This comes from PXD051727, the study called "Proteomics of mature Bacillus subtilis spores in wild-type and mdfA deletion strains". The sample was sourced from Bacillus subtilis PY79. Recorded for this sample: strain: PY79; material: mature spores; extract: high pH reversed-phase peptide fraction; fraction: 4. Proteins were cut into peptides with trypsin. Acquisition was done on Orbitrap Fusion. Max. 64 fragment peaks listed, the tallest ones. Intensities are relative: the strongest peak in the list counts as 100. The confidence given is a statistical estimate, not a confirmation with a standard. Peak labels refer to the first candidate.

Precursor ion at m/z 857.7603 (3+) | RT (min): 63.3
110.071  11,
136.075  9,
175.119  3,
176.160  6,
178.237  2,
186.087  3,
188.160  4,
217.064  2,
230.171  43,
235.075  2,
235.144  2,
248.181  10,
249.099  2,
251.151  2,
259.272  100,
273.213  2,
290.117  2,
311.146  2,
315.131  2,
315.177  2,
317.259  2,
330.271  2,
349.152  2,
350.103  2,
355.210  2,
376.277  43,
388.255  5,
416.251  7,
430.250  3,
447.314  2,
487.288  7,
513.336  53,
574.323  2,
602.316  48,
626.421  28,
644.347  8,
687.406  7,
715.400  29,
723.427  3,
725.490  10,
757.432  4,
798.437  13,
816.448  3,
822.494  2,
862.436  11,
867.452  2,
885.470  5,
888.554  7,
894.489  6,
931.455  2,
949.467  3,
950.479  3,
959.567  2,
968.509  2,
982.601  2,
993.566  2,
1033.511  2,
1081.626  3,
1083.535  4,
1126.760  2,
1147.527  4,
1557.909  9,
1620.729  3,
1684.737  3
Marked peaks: 376.28 -> y1 +K[+229.1629] | 513.34 -> y2 +H | 626.42 -> y3 +L | 725.49 -> y4 +V | 888.55 -> y5 +Y | 416.25 -> b1 +[+229.1629]-W | 487.29 -> b2 +A | 602.32 -> b3 +D | 715.40 -> b4 +I | 862.44 -> b5 +M[+15.9949] | 949.47 -> b6 +S | 798.44 -> b5-CH4SO | 885.47 -> b6-CH4SO | 931.46 -> b6-H2O | 1147.53 -> b8-CH4SO | 388.26 -> a1 | 574.32 -> a3 | 687.41 -> a4 | 186.09 -> internal NA | 217.06 -> internal M[+15.9949]S-H2O | 235.08 -> internal M[+15.9949]S | 251.15 -> internal LH | 315.13 -> internal ENA | 349.15 -> internal NAY | 350.10 -> internal SM[+15.9949]D | 110.07 -> imm. H | 136.08 -> imm. Y | 230.17 -> intact tag
Sequence: [+229.1629]-WADIM[+15.9949]SM[+15.9949]DGTENAYVLHK[+229.1629]
Chance of being right: 99%
PTMs: a TMT 6/10/11-plex tag on the N-terminus, oxidation on M5, oxidation on M7 and a TMT 6/10/11-plex tag on K18
Theoretical neutral mass: 2570.2551 Da
Mass error: +1.5 ppm
Matched intensity: 63%
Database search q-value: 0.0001
Protein match: Succinate dehydrogenase flavoprotein subunit (sdhA, P08065)
Location: 436-453
Neutral mass: 2570.259 Da
Order taken from the database: M7-A13